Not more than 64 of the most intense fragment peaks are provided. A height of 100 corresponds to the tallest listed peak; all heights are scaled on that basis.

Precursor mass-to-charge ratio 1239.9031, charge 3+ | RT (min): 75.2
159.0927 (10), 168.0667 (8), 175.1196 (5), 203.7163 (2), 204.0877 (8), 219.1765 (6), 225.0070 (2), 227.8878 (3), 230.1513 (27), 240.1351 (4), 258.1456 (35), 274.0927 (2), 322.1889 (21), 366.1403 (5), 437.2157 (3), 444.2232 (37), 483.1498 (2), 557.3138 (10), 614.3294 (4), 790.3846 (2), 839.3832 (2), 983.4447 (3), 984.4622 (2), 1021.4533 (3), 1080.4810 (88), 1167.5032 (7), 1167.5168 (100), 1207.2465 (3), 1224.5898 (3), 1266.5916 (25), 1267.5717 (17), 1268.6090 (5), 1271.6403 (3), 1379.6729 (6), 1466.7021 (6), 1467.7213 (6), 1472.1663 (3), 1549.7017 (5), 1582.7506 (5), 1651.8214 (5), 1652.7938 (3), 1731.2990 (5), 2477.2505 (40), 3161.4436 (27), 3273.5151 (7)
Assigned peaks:
175.1196,y1
322.1889,y2
437.2157,y3
839.3832,y6
983.4447,y8
1080.4810,y9
1167.5032,y10
1266.5916,y11
1379.6729,y12
1466.7021,y13
3161.4436,y30
258.1456,b2
444.2232,b3
557.3138,b4
614.3294,b5
1271.6403,b10
1651.8214,b14
240.1351,b2-H2O
1267.5717,b24-NH3++
230.1513,a2
159.0927,imm. W
Peptide matches: {"[Carbamidomethyl]-SLWIGYSFLM[Oxidation]HTAAGDEGGGQSLVSPGSC[Carbamidomethyl]LEDFR": "40%", "something else": "60%"}
Neutral mass: 3716.687 Da

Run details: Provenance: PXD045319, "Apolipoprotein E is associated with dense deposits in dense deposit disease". Taxonomy: Homo sapiens. Sample conditions: material: laser-microdissected glomeruli (FFPE kidney biopsy); clinical group: dense deposit disease. Peptides were generated by digestion with trypsin.